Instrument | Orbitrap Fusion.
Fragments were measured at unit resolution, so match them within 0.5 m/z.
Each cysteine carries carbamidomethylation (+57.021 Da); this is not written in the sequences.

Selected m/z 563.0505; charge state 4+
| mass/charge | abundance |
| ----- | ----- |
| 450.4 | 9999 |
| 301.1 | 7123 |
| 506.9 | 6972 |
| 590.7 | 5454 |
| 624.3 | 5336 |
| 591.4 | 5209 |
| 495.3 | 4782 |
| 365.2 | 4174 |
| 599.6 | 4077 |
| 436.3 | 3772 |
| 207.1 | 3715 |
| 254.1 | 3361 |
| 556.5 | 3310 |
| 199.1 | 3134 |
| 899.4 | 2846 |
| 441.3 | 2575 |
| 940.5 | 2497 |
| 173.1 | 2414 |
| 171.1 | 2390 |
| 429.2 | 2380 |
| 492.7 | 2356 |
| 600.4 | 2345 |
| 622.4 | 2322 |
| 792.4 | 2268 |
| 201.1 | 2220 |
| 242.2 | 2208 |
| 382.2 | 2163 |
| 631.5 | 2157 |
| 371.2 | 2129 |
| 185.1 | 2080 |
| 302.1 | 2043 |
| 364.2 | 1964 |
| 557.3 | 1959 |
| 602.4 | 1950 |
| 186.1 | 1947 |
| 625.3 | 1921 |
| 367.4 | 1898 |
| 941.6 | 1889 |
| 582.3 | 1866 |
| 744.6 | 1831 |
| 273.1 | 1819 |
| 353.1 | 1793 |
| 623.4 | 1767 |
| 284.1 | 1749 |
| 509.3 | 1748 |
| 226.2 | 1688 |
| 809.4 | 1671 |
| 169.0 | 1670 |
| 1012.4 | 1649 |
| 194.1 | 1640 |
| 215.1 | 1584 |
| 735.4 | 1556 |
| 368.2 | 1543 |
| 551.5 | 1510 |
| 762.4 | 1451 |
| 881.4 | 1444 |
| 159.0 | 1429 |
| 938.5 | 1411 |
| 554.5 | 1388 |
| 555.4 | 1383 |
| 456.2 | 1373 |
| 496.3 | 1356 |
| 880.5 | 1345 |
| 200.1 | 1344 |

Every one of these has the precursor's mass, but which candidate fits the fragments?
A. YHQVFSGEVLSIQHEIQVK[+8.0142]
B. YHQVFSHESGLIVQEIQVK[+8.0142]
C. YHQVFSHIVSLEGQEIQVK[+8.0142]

Candidate C, YHQVFSHIVSLEGQEIQVK[+8.0142]. b and y ions matched in the spectrum: 12 for A, 13 for B and 19 for C.

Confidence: 99%
Peak annotations: 215.1 = b3^2 | 254.1 = y2 | 273.1 = a2 | 301.1 = b2 | 364.2 = y3-H2O | 382.2 = y3 | 429.2 = b3 | 450.4 = b7^2 | 495.3 = y4 | 496.3 = y4 iso1 | 506.9 = b8^2 | 556.5 = b9^2 | 599.6 = b10^2 | 624.3 = y5 | 625.3 = y5 iso1 | 735.4 = y6-NH3 or y13-H2O^2 | 744.6 = y13^2 | 762.4 = b6 | 792.4 = y7-NH3 | 809.4 = y7 | 881.4 = b7-H2O | 899.4 = b7 | 938.5 = y8 | 1012.4 = b8